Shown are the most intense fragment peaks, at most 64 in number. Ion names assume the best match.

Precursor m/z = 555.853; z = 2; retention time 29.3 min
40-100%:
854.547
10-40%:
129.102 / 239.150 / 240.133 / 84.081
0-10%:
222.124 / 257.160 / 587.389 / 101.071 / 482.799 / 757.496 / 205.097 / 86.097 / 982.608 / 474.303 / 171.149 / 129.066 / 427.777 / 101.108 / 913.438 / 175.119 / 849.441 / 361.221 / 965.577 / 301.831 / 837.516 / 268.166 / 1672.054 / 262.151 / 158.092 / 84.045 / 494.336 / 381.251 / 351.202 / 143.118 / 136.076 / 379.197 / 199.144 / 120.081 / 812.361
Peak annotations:
* 854.547 = y8
* 239.150 = b2-H2O
* 240.133 = b2-NH3
* 84.081 = immonium K-NH3
* 257.160 = b2
* 587.389 = y5
* 101.071 = immonium Q
* 482.799 = y9-H2O^2
* 757.496 = y7
* 86.097 = immonium L/I
* 982.608 = y9
* 474.303 = y4
* 427.777 = y8^2
* 101.108 = a1
* 175.119 = y1
* 361.221 = y3
* 965.577 = y9-NH3
* 837.516 = y8-NH3
* 268.166 = internal-PGI
* 262.151 = y2
* 158.092 = y1-NH3
* 84.045 = immonium Q-NH3
* 494.336 = internal-PGILL
* 381.251 = internal-PGIL
Interpretation: KQPGILLVSR, confident
Calculated monoisotopic mass: 1109.6921 Da; Share of listed intensity explained: 74%; Bonds covered: 8 of 9; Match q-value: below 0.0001; Protein's organism: Sordaria macrospora; Residues whose order the peaks leave open: G4-I5

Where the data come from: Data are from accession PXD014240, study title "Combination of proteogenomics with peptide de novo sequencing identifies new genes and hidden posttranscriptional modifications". Origin (species): Sordaria macrospora. Mycelium ground in liquid nitrogen, buffer extraction, ethanol precipitation, trypsin or GluC digestion; fractionated peptides on Ultimate 3000 nanoLC with Q Exactive HF, or unfractionated on Orbitrap Fusion Lumos for label-free quantification and PRM; PEAKS searches. Digested with trypsin.